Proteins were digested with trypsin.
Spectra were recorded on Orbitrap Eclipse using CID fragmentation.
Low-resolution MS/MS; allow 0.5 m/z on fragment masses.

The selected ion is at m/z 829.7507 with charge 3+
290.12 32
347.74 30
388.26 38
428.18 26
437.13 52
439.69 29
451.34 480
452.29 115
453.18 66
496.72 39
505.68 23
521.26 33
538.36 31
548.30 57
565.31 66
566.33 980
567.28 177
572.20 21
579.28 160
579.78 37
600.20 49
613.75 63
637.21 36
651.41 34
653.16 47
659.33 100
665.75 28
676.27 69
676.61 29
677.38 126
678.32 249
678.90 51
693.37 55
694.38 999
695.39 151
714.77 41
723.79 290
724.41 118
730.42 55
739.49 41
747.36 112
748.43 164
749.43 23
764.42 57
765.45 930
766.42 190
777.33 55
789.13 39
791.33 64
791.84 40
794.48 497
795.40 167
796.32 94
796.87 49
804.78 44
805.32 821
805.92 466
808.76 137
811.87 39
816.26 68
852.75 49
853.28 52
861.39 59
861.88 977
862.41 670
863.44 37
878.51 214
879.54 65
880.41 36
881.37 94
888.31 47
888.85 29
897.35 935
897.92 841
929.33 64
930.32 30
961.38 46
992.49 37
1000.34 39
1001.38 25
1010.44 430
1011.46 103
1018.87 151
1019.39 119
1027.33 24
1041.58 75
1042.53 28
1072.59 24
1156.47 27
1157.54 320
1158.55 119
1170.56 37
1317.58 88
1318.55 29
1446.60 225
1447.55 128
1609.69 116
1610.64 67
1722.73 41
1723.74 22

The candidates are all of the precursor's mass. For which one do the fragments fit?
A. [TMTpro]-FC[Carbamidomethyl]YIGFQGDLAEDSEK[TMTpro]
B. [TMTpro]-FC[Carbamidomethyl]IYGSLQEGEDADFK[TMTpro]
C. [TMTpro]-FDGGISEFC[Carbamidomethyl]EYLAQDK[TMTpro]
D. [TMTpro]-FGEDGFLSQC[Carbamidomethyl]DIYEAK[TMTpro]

Answer: C

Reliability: 0.99
Explained peaks:
m/z 347.74: y(3)++
m/z 451.34: y(1)+
m/z 521.26: y(6)++
m/z 548.30: y(2)-H2O+
m/z 566.33: y(2)+
m/z 579.28: b(8)++
m/z 659.33: b(9)++
m/z 665.75: y(8)++
m/z 677.38: y(3)-NH3+
m/z 694.38: y(3)+
m/z 695.39: y(3)+ iso1
m/z 714.77: b(10)-H2O++
m/z 723.79: b(10)++
m/z 739.49: y(9)++
m/z 747.36: y(4)-H2O+
m/z 748.43: y(4)-NH3+
m/z 749.43: y(4)-NH3+ iso1
m/z 765.45: y(4)+
m/z 766.42: y(4)+ iso1
m/z 794.48: b(5)+
m/z 795.40: b(5)+ iso1
m/z 805.32: b(11)++
m/z 861.88: b(12)++
m/z 878.51: y(5)+
m/z 879.54: y(5)+ iso1
m/z 881.37: b(6)+
m/z 897.35: b(13)++
m/z 992.49: b(7)-H2O+
m/z 1010.44: b(7)+
m/z 1011.46: b(7)+ iso1
m/z 1019.39: b(15)++
m/z 1041.58: y(6)+
m/z 1042.53: y(6)+ iso1
m/z 1157.54: b(8)+
m/z 1158.55: b(8)+ iso1
m/z 1170.56: y(7)+
m/z 1317.58: b(9)+
m/z 1318.55: b(9)+ iso1
m/z 1446.60: b(10)+
m/z 1447.55: b(10)+ iso1
m/z 1609.69: b(11)+
m/z 1610.64: b(11)+ iso1
m/z 1722.73: b(12)+
m/z 1723.74: b(12)+ iso1